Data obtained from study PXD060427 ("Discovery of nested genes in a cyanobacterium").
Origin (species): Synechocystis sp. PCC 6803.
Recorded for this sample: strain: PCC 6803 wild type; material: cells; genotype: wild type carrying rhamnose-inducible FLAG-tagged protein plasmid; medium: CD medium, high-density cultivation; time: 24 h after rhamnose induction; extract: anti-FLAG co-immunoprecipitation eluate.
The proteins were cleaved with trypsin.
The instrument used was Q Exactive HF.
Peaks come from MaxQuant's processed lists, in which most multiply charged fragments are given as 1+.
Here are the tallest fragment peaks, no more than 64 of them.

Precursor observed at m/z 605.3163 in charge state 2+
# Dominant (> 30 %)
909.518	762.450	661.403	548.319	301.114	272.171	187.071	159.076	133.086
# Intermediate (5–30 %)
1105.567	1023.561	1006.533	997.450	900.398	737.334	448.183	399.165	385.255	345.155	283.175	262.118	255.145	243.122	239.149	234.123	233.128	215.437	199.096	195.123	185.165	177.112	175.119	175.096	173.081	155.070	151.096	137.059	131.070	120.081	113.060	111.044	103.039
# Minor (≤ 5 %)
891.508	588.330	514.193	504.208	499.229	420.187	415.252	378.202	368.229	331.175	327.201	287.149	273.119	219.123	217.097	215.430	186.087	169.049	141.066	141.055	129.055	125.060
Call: DANFTLYLPR
Match probability: 0.99
Competing matches: none in contention
Modified residues: none; Chemical formula: C56H84N14O16; Monoisotopic mass: 1208.6190 Da; Share of listed intensity explained: 58%; Residues whose order the peaks leave open: D1-A2
Peaks accounted for:
120.081,imm(F)
159.076,a2
175.119,y1
186.087,internal-AN
187.071,b2
234.123,internal-NF-CO
255.145,y2-NH3
262.118,internal-NF
272.171,y2
273.119,a3
301.114,b3
368.229,y3-NH3
378.202,internal-TLY
385.255,y3
420.187,a4
448.183,b4
548.319,y4
661.403,y5
762.450,y6
891.508,y7-H2O
909.518,y7
1006.533,y8-NH3
1023.561,y8